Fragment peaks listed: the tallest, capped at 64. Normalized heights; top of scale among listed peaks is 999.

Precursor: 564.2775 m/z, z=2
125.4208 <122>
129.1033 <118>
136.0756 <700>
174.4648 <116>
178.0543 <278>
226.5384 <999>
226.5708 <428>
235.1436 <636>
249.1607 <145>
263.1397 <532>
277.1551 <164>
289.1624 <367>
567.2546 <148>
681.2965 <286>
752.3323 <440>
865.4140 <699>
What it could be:
1. VYLANYDNR (99%)
Modified residues: none; Monoisotopic mass: 1126.5407 Da; Mass error: -0.2 ppm; Backbone bonds with an ion: 5 of 8; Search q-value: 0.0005; Protein: Uncharacterized protein (SAMN02745226_00535, A0A1M7S630); Organism: Fervidobacterium gondwanense; Order taken from the database: V1-Y2, Y6-D7, N8-R9
Marked peaks: y2 +NR at 289.1624 | y4 +YD at 567.2546 | y5 +N at 681.2965 | y6 +A at 752.3323 | y7 +L at 865.4140 | b2 +VY at 263.1397 | a2 at 235.1436 | internal YL-CO at 249.1607 | internal YL at 277.1551 | imm. Y at 136.0756

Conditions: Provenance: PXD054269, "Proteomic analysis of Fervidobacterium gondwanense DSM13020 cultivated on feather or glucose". Material from Fervidobacterium gondwanense DSM 13020 was analysed. Recorded for this sample: strain: DSM 13020; genome: CP126501. Protease used: trypsin. The spectra were recorded on Orbitrap Exploris 480.